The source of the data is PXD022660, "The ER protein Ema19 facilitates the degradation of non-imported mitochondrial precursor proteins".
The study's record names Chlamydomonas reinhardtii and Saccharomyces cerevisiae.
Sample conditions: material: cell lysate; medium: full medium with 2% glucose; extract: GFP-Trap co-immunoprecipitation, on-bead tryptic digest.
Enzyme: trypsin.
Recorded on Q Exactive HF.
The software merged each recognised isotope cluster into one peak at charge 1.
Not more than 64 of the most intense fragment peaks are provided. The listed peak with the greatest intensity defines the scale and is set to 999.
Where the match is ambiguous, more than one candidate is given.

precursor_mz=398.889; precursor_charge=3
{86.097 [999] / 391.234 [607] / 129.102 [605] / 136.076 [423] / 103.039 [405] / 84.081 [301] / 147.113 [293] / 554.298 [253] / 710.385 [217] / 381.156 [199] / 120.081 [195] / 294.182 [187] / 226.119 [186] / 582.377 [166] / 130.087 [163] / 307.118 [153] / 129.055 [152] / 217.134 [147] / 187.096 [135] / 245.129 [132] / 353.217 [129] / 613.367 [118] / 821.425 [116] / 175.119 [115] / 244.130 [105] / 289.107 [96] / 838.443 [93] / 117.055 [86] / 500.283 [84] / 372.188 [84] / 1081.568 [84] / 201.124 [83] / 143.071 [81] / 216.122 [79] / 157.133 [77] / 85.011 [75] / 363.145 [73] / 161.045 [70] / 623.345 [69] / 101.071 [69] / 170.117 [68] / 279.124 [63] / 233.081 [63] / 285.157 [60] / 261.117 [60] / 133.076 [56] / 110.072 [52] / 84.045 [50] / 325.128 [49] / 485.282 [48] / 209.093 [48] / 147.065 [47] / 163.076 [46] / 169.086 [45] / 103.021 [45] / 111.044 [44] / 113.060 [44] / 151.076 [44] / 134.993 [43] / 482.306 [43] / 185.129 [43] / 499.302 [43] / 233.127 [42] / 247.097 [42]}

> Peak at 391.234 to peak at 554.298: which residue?
The step is 163.064; tyrosine (Y) has residue mass 163.063 and matches it.

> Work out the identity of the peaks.
84.05 imm Q-NH3, 84.08 imm K-NH3, 86.10 imm L/I, 101.07 imm Q, 120.08 imm F, 129.10 y1-H2O, 130.09 y1-NH3, 136.08 imm Y, 147.11 y1, 201.12 a2, 217.13 PF-CO internal, 244.13 DK internal, 245.13 PF internal, 285.16 QGV internal, 294.18 y2, 372.19 DKQ internal, 391.23 y3, 554.30 y4, 623.35 b6-H2O, 710.39 y6, 821.43 y7-NH3, 838.44 y7, 1081.57 y9

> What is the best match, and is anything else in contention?
1. IDKQGVYPFK 99%

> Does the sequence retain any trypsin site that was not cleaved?
Missed cleavage count: 1; located after K3.

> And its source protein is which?
Probable metalloprotease ARX1 (ARX1, Q03862, Saccharomyces cerevisiae), residues 382 to 391.